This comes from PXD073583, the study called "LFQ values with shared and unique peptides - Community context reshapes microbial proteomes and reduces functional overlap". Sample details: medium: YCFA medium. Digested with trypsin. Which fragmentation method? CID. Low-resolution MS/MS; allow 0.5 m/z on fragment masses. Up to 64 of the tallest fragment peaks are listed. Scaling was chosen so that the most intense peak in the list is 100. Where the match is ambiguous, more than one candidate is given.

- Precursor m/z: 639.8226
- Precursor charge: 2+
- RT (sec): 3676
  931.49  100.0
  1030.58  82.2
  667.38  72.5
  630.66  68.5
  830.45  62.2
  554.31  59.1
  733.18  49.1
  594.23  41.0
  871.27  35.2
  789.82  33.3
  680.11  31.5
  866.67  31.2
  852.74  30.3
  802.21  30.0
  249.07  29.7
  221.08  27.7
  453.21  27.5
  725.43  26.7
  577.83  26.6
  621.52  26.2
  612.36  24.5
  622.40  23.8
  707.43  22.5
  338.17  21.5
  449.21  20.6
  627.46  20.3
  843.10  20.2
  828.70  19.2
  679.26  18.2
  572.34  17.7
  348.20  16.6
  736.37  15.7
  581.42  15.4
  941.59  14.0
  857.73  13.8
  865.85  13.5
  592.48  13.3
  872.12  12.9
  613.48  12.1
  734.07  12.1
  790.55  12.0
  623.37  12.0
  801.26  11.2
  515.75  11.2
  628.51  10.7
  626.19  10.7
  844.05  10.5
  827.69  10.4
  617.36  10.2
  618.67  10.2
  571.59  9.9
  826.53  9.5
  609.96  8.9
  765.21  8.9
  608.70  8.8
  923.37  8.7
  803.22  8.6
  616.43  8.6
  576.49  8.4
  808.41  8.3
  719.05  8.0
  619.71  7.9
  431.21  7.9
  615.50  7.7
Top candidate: TFVTYLTDYR - 0.99
Mods: none
Molecular formula: C60H87N13O18
Precursor error: +1.1 ppm
Share of listed intensity explained: 49%
Bond coverage: 7 of 9
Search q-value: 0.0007
Precursor neutral mass: 1277.631 Da
Fragment matches: 221.08 (a2), 249.07 (b2), 338.17 (y2), 348.20 (b3), 431.21 (b4-H2O), 449.21 (b4), 453.21 (y3), 554.31 (y4), 612.36 (b5), 613.48 (b5 isotope), 630.66 (p-H2O++), 667.38 (y5), 707.43 (b6-H2O), 725.43 (b6), 808.41 (b7-H2O), 826.53 (b7), 830.45 (y6), 931.49 (y7), 941.59 (b8), 1030.58 (y8)